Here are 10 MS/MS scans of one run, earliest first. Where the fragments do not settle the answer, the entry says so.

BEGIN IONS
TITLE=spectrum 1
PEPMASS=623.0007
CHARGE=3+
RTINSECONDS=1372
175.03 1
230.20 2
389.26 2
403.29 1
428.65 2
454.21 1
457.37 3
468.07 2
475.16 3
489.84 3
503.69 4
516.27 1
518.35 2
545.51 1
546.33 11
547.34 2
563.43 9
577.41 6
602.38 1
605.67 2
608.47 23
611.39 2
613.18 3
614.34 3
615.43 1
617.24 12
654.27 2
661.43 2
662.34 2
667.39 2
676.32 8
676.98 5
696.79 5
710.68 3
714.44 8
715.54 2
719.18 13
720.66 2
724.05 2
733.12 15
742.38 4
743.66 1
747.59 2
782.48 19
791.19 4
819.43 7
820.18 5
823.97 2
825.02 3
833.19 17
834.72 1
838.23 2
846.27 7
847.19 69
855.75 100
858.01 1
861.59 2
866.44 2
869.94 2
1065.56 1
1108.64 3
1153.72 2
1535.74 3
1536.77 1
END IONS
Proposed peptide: no peptide assigned

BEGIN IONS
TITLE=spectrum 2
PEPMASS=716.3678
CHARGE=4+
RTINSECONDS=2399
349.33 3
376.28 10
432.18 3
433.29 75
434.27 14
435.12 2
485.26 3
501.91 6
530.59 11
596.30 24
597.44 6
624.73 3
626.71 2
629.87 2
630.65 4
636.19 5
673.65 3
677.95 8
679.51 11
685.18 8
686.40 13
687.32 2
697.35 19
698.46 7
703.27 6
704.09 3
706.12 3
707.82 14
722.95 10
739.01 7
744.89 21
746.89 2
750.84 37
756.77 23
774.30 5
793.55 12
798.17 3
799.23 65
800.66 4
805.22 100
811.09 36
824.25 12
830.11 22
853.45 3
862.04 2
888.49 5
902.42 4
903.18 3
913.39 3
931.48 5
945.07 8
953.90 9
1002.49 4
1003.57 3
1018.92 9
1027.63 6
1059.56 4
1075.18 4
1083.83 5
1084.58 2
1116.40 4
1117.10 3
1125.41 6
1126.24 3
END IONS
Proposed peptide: [TMT6plex]-GVVSMANNGPNTN[Deamidated]GSQFFITYGK[TMT6plex]
ID confidence: 75%
Other contenders: [TMT6plex]-GVVSMANNGPN[Deamidated]TNGSQFFITYGK[TMT6plex], probability 10%
Ions assigned (first sequence): 376.28 y1; 433.29 y2; 434.27 y2 isotope; 485.26 b3; 596.30 y3; 597.44 y3 isotope; 679.51 y4-H2O; 686.40 b12 2+; 697.35 y4; 698.46 y4 isotope; 703.27 b5; 704.09 b5 isotope; 774.30 b6; 793.55 y5-NH3; 888.49 b7; 902.42 y14 2+; 953.90 b17 2+; 1002.49 b8; 1003.57 b8 isotope; 1059.56 b9

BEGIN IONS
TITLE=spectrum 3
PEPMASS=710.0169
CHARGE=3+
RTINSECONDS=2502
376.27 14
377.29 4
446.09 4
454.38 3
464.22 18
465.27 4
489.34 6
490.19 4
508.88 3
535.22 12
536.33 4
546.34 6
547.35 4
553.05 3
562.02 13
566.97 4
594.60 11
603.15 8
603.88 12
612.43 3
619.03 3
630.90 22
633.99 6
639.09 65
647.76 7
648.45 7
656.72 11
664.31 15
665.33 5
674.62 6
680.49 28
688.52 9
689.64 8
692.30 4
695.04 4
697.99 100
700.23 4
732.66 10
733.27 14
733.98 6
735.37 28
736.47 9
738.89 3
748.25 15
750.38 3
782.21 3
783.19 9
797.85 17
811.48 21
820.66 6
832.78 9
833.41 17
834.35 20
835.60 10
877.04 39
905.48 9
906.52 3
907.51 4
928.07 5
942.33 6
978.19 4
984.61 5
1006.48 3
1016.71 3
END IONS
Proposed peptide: [TMT6plex]-AVC[Carbamidomethyl]M[Oxidation]LSNTTAVAEAW[Dioxidation]AR
ID confidence: 40%
Ions assigned: 464.22 y3; 465.27 y3 isotope; 535.22 y4; 536.33 y4 isotope; 562.02 b8 2+; 612.43 b9 2+; 639.09 b10-H2O 2+; 664.31 y5; 665.33 y5 isotope; 688.52 b11-H2O 2+; 735.37 y6; 736.47 y6 isotope; 797.85 b13 2+; 832.78 b14 2+; 834.35 y7; 905.48 y8; 906.52 y8 isotope; 907.51 b6; 1006.48 y9

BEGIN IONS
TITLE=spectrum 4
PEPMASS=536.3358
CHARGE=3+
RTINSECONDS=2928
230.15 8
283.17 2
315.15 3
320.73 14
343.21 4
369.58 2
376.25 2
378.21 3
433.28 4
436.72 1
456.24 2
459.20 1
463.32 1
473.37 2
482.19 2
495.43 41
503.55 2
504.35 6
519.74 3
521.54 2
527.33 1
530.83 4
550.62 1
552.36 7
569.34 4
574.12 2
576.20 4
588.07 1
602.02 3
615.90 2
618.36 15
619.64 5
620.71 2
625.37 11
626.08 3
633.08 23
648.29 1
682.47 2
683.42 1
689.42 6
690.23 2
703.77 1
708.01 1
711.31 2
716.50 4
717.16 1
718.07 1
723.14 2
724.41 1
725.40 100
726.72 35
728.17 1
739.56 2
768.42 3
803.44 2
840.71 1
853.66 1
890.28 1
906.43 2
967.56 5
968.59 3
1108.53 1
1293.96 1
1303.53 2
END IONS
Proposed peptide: [TMT6plex]-ILLLGLDNAGK[TMT6plex] + a sodium ion in place of a proton (+21.982 Da) (site open)
ID confidence: 80%
Other contenders: [TMT6plex]-ILILGLDNAGK[TMT6plex] plus a sodium ion in place of a proton (+21.982 Da), site not determined, probability 5%
Mass alone cannot separate the I and L versions.
Ions assigned (first sequence): 315.15 a1; 343.21 b1; 376.25 y1; 378.21 y5 2+; 433.28 y2; 456.24 b2; 495.43 b7 2+; 504.35 y3; 519.74 y8 2+; 569.34 b3; 576.20 y9 2+; 618.36 y4; 633.08 y10 2+; 739.56 b5

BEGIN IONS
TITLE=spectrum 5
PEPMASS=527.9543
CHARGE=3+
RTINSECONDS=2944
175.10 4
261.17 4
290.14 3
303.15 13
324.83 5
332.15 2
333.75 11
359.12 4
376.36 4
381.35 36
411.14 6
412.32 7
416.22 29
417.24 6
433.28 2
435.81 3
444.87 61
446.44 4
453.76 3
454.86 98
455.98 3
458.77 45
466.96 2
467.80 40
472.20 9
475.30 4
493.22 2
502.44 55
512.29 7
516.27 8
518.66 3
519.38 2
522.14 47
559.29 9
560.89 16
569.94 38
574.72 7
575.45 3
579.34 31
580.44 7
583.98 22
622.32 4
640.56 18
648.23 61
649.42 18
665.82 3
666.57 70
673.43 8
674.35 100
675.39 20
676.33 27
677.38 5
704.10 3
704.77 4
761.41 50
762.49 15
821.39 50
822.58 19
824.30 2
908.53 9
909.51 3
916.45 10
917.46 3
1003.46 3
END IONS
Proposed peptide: unassigned

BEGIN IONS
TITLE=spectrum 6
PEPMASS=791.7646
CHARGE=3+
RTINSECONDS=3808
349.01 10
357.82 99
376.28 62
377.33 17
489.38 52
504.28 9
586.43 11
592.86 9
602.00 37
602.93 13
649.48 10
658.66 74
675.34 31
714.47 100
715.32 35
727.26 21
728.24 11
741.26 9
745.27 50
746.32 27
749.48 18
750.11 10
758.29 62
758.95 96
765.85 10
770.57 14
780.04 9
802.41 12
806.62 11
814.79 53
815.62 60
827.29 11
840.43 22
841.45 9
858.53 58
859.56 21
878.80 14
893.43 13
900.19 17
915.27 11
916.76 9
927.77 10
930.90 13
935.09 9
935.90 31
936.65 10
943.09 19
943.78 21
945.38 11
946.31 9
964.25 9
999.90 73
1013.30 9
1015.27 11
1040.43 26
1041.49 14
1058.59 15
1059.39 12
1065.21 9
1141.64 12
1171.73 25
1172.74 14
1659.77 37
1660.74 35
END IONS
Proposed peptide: MITSAAGIISLLDEDEPQLK[TMT6plex]
ID confidence: 99%
Calculated monoisotopic mass: 2372.2712 Da; Backbone bonds with an ion: 13 of 19
Ions assigned: 357.82 y4 2+; 376.28 y1; 377.33 y1 isotope; 489.38 y2; 504.28 b5; 586.43 b12 2+; 602.00 y8 2+; 658.66 y9 2+; 714.47 y4; 715.32 y4 isotope; 727.26 b8-H2O; 728.24 b8-H2O isotope; 745.27 b8; 746.32 b8 isotope; 749.48 y11-H2O 2+; 758.29 y11 2+; 765.85 b15 2+; 814.79 y12 2+; 840.43 b9-H2O; 841.45 b9-H2O isotope; 858.53 b9; 859.56 b9 isotope; 878.80 b17 2+; 900.19 y14 2+; 935.90 y15 2+; 943.09 b18 2+; 945.38 b10; 999.90 b19 2+; 1058.59 b11; 1065.21 y18 2+; 1171.73 b12; 1172.74 b12 isotope; 1659.77 b16; 1660.74 b16 isotope

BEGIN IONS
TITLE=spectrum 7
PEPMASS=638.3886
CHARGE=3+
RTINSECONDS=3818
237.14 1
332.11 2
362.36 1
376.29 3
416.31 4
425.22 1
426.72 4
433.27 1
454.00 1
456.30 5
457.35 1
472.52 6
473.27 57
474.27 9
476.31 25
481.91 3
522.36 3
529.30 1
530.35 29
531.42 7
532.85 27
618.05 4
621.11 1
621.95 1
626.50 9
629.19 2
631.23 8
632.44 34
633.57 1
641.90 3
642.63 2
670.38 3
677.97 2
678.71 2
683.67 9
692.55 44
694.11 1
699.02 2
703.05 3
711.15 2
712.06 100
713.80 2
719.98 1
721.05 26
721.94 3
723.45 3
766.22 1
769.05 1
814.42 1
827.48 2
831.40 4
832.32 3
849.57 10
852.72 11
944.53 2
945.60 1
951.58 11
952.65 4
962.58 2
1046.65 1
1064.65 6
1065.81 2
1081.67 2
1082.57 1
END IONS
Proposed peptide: [TMT6plex]-LLPGIEVLW[Dioxidation]TGPK[TMT6plex]
ID confidence: 90%
Calculated monoisotopic mass: 1912.1439 Da; Backbone bonds with an ion: 8 of 12
Ions assigned: 376.29 y1; 426.72 b6 2+; 473.27 y2; 474.27 y2 isotope; 476.31 b7 2+; 481.91 y6 2+; 522.36 y7-H2O 2+; 530.35 y3; 532.85 b8 2+; 631.23 y4; 632.44 precursor-H2O 3+; 641.90 b9 2+; 683.67 b10-H2O 2+; 692.55 b10 2+; 712.06 b11-H2O 2+; 721.05 b11 2+; 723.45 b5; 831.40 y5-H2O; 832.32 y5-H2O isotope; 849.57 y5; 951.58 b7; 952.65 b7 isotope; 962.58 y6; 1064.65 b8; 1065.81 b8 isotope

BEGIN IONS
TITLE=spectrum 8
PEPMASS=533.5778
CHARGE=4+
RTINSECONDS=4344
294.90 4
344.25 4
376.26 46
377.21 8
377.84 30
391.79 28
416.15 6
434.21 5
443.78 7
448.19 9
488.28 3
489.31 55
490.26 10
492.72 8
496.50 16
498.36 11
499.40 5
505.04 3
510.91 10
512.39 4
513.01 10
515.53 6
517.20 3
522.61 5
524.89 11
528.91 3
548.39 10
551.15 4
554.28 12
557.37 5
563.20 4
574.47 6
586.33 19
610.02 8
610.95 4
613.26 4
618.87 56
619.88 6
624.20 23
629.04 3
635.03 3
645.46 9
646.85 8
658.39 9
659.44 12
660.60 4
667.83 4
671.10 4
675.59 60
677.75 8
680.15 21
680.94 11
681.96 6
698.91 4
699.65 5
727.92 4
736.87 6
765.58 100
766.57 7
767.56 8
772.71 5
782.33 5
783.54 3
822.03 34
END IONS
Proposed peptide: no confident match

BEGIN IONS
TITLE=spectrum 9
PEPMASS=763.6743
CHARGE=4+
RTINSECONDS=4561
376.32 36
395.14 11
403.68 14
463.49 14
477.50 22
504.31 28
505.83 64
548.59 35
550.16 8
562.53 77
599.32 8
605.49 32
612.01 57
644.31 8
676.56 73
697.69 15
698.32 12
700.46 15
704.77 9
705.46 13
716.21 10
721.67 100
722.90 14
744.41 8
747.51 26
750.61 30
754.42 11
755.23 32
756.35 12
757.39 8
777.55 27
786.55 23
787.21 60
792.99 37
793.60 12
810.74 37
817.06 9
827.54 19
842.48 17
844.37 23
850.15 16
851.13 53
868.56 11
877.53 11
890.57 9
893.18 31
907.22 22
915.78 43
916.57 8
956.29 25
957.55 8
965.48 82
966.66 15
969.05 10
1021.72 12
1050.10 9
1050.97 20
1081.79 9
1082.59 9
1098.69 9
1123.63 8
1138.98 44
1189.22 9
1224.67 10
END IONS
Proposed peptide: [TMT6plex]-VIHDNFGIVEGLM[Oxidation]T[Dehydrated]TVHAITATQK[TMT6plex]
ID confidence: 40%
Other contenders: [TMT6plex]-VIHDNFGIVEGLM[Oxidation]TT[Dehydrated]VHAITATQK[TMT6plex], probability 15%; [TMT6plex]-VIHDNFGIVE[Dehydrated]GLM[Oxidation]TTVHAITATQK[TMT6plex], probability 10%; [TMT6plex]-VIHD[Dehydrated]NFGIVEGLM[Oxidation]TTVHAITATQK[TMT6plex], probability 10%
These differ only in where the modification sits.
Ions assigned (first sequence): 376.32 y1; 504.31 y2; 599.32 y9 2+; 605.49 y3; 676.56 y4; 721.67 b18 3+; 777.55 y5; 792.99 b20 3+; 850.15 y14 2+; 868.56 b14-H2O 2+; 877.53 b14 2+; 890.57 y6; 893.18 b23 3+; 1081.79 b18 2+; 1098.69 y8

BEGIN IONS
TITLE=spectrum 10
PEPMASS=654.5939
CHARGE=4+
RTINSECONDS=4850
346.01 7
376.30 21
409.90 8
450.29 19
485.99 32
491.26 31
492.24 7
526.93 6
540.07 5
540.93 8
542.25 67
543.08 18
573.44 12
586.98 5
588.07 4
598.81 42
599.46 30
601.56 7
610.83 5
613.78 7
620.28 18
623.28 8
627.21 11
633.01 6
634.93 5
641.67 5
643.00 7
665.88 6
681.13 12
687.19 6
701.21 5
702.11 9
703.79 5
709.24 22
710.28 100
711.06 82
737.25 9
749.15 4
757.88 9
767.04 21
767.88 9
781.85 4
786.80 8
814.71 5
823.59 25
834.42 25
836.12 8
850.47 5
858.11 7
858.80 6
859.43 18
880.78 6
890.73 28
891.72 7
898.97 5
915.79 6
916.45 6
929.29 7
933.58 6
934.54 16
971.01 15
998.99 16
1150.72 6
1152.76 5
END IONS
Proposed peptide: [TMT6plex]-SLQDIIAILGM[Oxidation]DELSEEDK[TMT6plex], carrying a sodium ion in place of a proton (+21.982 Da) at an undetermined site
ID confidence: 90%
Ions assigned: 376.30 y1; 450.29 b6 2+; 485.99 b7 2+; 491.26 y2; 492.24 y2 isotope; 542.25 b8 2+; 598.81 b9 2+; 620.28 y3; 627.21 b10 2+; 710.28 y10 2+; 757.88 y11-H2O 2+; 767.04 y11 2+; 823.59 y12 2+; 834.42 b13 2+; 890.73 b14 2+; 998.99 b16 2+

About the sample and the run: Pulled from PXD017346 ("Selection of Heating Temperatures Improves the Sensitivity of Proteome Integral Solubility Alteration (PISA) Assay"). The sample comes from Homo sapiens. Sample details: material: cell line lysate. The proteins underwent trypsin digestion. Spectra from Orbitrap Fusion, fragmentation method CID. Fragments were measured at unit resolution, so match them within 0.5 m/z.